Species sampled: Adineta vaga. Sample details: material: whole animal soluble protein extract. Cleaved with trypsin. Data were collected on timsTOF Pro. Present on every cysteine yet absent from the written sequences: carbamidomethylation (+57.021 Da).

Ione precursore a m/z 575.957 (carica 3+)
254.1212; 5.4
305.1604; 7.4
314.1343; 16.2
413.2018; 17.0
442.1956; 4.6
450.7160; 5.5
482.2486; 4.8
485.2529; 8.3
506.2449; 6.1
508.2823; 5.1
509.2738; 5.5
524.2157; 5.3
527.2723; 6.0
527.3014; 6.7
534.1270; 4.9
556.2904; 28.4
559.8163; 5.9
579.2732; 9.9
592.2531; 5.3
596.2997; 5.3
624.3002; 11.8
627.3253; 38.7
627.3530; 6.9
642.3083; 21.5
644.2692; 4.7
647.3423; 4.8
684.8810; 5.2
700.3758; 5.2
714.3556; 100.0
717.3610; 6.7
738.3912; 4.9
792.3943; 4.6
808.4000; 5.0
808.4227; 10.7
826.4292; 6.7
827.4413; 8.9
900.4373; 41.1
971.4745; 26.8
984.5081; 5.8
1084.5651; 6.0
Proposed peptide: TQPTDVLAWSAAYFR (prob. 0.99)
Modifications: none
Share of listed intensity explained: 72%
Bond coverage: 7 of 14
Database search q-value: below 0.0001
Annotated peaks:
mz,ion
305.1604,y2-NH3
314.1343,internal-PTD
413.2018,internal-PTDV
442.1956,internal-QPTD
450.7160,y7²⁺
485.2529,y3
556.2904,y4
624.3002,b6-H2O
627.3253,y5
642.3083,b6
714.3556,y6
808.4227,b8-H2O
826.4292,b8
900.4373,y7
971.4745,y8
1084.5651,y9